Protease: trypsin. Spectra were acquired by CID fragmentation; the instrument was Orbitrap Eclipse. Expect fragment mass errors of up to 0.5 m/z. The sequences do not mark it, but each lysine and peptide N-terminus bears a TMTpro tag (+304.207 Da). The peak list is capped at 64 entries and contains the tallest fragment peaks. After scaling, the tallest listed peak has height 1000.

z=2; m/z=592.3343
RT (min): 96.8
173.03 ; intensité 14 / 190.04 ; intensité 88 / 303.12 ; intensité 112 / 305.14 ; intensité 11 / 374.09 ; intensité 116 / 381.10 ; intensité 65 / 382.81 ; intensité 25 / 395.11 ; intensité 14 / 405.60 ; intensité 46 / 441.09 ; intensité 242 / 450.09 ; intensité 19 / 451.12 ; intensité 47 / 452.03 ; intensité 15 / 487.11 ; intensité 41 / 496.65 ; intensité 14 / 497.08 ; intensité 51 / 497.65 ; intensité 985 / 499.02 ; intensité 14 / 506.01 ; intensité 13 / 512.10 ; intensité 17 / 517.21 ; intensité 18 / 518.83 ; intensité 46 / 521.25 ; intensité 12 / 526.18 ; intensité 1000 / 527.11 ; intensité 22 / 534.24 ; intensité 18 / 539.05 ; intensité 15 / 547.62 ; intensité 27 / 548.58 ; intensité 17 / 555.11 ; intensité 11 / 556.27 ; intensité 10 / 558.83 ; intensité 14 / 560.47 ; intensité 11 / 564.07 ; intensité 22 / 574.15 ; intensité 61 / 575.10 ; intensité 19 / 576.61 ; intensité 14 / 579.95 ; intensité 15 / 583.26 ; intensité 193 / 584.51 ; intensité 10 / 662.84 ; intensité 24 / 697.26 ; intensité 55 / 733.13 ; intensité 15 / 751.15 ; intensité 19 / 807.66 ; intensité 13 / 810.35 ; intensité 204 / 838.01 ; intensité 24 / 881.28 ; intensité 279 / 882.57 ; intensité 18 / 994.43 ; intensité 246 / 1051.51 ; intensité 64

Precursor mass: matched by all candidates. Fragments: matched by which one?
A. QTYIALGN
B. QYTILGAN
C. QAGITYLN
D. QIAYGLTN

A
Matched b and y ions: 11 for A, 6 for B, 2 for C and 2 for D.

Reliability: near certain
Annotation: y2 (190.04); y3 (303.12); y4 (374.09); y5 (487.11); p-H2O²⁺ (583.26); b3 (697.26); b4 (810.35); b5 (881.28); b6 (994.43); b7 (1051.51)